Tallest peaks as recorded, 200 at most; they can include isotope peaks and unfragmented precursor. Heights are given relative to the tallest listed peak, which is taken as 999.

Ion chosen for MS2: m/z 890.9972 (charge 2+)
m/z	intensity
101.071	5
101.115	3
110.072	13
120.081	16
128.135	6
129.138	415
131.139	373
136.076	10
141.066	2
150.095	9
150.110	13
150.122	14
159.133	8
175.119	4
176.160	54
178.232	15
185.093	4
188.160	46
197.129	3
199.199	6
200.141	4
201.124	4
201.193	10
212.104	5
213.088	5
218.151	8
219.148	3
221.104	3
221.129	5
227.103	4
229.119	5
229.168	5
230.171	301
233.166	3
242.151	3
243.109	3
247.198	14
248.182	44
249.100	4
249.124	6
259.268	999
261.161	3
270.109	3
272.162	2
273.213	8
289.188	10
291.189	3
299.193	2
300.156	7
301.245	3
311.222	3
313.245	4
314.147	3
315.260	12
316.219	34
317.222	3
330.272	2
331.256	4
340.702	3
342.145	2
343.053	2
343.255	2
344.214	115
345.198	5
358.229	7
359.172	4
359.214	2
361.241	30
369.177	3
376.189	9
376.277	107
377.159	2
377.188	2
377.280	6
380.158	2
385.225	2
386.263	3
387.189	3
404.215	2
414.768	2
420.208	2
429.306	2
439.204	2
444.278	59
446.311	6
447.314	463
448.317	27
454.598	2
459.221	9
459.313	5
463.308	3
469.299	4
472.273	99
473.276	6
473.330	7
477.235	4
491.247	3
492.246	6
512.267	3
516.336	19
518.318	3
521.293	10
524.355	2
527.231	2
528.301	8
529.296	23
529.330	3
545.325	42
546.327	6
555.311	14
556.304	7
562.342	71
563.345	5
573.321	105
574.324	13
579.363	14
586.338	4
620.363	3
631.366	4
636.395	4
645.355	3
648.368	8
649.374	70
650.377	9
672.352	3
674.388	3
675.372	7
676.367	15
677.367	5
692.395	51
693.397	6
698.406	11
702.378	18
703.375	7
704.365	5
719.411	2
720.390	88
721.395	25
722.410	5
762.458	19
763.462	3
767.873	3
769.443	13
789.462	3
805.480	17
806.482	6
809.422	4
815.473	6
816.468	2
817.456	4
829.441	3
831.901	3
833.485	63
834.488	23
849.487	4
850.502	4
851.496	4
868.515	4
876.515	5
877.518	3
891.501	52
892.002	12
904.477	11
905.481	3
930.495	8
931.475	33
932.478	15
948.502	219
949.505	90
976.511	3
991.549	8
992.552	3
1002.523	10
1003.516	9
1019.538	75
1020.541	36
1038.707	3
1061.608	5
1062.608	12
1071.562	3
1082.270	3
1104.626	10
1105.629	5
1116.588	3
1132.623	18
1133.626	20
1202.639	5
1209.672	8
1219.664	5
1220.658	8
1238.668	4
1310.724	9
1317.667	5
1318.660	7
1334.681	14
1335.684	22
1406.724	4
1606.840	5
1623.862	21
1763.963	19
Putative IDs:
* [TMT6plex]-NQTFLDAISN[Deamidated]AK[TMT6plex] (confident)
Theoretical neutral mass: 1779.9773 Da | Error: +1.5 ppm | Explained intensity: 61% | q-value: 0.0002 | Protein's organism: Bacillus subtilis | Neutral mass: 1779.980 Da | Stretches of unproven order: L5-D6
Ion assignments:
immonium Q 101.071
immonium F 120.081
tag reporter 128.135
tag reporter 129.138
tag reporter 131.139
int IS 201.124
int TF-28 221.129
int LD 229.119
intact tag 230.171
int FL-28 233.166
int TF 249.124
int FL 261.161
int AIS 272.162
int LDA 300.156
a_1 316.219
a_1 iso1 317.222
b_1 344.214
int FLD 376.189
y_1 376.277
y_1 iso1 377.280
int DAIS 387.189
y_2-18 429.306
a_2 444.278
y_2 447.314
y_2 iso1 448.317
b_2 472.273
b_2 iso1 473.276
int TFLD 477.235
a_3 545.325
a_3 iso1 546.327
b_3-18 555.311
y_3 562.342
y_3 iso1 563.345
b_3 573.321
b_3 iso1 574.324
y_4-18 631.366
y_4 649.374
y_4 iso1 650.377
a_4 692.395
a_4 iso1 693.397
b_4-18 702.378
b_4-18 iso1 703.375
b_4 720.390
b_4 iso1 721.395
y_5 762.458
y_5 iso1 763.462
b_6-18 930.495
b_6-17 931.475
b_6-17 iso1 932.478
b_6 948.502
b_6 iso1 949.505
a_7 991.549
a_7 iso1 992.552
b_7 1019.538
b_7 iso1 1020.541
y_8 1061.608
a_8 1104.626
a_8 iso1 1105.629
b_8 1132.623
b_8 iso1 1133.626
b_9-17 1202.639
b_9 1219.664
b_9 iso1 1220.658
b_10-17 1317.667
b_10-17 iso1 1318.660
b_10 1334.681

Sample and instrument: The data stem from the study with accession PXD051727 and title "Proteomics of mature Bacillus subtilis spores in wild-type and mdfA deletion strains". Taxon: Bacillus subtilis PY79. Sample conditions: strain: PY79; material: mature spores; extract: high pH reversed-phase peptide fraction; fraction: 4. Digestion enzyme: trypsin. The instrument in this experiment was Orbitrap Fusion.